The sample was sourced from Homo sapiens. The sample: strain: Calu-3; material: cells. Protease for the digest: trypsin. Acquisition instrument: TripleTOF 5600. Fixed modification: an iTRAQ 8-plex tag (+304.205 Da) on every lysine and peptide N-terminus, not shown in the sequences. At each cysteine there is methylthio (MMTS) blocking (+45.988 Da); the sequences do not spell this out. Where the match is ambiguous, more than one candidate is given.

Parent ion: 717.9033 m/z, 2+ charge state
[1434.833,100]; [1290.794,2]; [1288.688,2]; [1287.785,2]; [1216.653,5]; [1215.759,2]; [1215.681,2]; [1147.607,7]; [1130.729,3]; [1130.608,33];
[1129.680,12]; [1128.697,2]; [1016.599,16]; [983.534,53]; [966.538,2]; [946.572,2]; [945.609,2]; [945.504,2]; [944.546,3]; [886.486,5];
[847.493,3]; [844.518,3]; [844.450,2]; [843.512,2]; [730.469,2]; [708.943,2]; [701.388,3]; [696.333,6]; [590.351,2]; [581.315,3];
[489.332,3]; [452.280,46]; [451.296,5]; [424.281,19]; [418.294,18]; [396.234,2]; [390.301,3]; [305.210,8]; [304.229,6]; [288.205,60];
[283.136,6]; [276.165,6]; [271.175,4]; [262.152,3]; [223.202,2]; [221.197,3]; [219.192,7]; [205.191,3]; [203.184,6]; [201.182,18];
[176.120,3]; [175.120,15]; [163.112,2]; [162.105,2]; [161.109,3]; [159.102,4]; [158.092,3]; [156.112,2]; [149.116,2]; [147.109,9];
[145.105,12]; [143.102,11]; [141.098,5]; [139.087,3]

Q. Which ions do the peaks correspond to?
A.
| m/z | ion |
|---|---|
| 158.09 | y1-NH3 |
| 175.12 | y1 |
| 271.18 | y2-NH3 |
| 288.21 | y2 |
| 424.28 | a1 |
| 452.28 | b1 |
| 701.39 | y6 |
| 847.49 | b5 |
| 886.49 | y8 |
| 983.53 | y9 |
| 1147.61 | b8 |

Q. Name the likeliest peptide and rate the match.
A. FPGQLNADLR
Certainty: firm, 99%
Also possible: -

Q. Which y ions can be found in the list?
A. y1, y2, y6, y8 and y9.

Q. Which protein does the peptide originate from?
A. Tubulin beta-3 chain (TUBB3, Q13509), residues 242 to 251 (not unique: other genes encoding it, 9).

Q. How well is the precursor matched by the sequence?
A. Calculated m/z: 717.9040; error: -0.9 ppm.

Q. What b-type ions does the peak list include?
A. b1, b5 and b8.